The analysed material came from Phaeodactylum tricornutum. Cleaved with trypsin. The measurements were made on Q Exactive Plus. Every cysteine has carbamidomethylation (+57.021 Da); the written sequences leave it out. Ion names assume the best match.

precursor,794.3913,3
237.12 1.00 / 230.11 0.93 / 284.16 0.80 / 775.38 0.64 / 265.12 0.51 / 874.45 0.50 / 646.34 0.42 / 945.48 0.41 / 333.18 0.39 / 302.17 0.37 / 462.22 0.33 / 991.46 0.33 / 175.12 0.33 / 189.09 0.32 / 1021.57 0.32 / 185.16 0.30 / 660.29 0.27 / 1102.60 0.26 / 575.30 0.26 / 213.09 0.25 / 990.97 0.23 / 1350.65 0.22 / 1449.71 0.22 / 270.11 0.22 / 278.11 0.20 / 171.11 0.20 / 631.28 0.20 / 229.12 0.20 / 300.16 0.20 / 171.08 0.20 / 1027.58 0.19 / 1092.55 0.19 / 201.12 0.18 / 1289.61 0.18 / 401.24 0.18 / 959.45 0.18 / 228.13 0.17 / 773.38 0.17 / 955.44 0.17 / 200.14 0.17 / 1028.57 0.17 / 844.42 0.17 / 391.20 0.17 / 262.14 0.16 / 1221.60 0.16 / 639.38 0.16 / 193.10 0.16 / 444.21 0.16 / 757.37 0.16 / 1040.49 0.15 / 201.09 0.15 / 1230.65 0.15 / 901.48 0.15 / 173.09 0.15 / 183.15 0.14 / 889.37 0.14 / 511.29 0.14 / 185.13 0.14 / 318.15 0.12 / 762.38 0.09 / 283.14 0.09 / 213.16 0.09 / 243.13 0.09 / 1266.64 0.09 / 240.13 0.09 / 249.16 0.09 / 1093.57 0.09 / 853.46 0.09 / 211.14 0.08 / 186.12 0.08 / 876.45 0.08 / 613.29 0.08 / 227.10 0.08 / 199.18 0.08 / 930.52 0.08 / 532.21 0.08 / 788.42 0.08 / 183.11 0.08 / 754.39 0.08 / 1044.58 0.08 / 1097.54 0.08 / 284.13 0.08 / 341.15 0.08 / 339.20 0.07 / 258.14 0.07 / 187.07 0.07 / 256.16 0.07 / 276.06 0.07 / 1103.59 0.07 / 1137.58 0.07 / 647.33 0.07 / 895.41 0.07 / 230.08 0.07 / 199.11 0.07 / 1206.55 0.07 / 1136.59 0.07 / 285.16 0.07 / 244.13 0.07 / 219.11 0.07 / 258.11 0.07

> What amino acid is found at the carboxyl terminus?
Lysine, i.e. K.

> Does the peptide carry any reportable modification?
No, none to report.

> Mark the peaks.
- y2, 262.14
- y3, 333.18
- y4, 462.22
- y5, 575.30
- y6, 646.34
- y7, 775.38
- y8, 874.45
- y9, 945.48
- y10, 1092.55
- y11, 1221.60
- y12, 1350.65
- y13, 1449.71
- y17^2, 955.44
- y18^2, 990.97
- y19^2, 1040.49
- b2, 189.09
- b3, 302.17
- b4, 401.24
- b12, 1289.61
- y2-H2O, 244.13
- y4-H2O, 444.21
- y7-H2O, 757.37
- b2-H2O, 171.08
- b3-H2O, 284.16
- b17-NH3^2, 895.41
- AVE internal, 300.16
- y18^2 iso1, 991.46

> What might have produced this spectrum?
STIVACDGKVEEFAVEALEADK
Reliability: 99%

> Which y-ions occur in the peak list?
y2, y3, y4, y5, y6, y7, y8, y9, y10, y11, y12, y13, y17, y18 and y19.

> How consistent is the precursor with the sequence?
The error is +2.2 ppm, given a calculated m/z of 794.3895.